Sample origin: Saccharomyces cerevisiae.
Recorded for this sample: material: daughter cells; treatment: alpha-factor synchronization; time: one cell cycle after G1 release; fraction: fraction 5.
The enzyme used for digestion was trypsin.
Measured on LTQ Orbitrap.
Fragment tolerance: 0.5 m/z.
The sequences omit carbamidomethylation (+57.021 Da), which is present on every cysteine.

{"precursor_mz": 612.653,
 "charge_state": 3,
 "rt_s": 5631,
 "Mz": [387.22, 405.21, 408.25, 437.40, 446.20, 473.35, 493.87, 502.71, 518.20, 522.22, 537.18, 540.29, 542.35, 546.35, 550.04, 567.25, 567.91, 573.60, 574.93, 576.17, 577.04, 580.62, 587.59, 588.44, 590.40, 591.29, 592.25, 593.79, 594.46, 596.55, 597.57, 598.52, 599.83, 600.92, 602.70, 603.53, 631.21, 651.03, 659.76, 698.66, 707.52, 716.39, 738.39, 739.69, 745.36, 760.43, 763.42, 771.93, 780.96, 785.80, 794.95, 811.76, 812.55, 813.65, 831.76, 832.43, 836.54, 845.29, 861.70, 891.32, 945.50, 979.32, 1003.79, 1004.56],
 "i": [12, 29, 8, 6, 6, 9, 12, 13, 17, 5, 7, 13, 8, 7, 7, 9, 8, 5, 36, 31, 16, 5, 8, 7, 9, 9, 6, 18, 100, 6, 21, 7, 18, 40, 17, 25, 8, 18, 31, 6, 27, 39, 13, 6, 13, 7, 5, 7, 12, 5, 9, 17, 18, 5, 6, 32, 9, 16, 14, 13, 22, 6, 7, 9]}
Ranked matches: {"KDSTLNTMISNIIEEK": 0.99}
Monoisotopic mass: 1834.9346 Da | Taxon: Saccharomyces cerevisiae | Measured neutral mass: 1834.937 Da
Ion assignments: y3 at 405.21, y4 at 518.20, y5 at 631.21, y6 at 745.36, y7 at 832.43, y8 at 945.50, y8 2+ at 473.35, b7 at 760.43, b8 at 891.32, b8 2+ at 446.20, b9 at 1004.56, b9 2+ at 502.71, b10 2+ at 546.35, b11 2+ at 603.53, b12 2+ at 659.76, b13 2+ at 716.39, b14 2+ at 780.96, b9-H2O 2+ at 493.87, b11-H2O 2+ at 594.46, b12-H2O 2+ at 651.03, b13-H2O 2+ at 707.52, b15-H2O 2+ at 836.54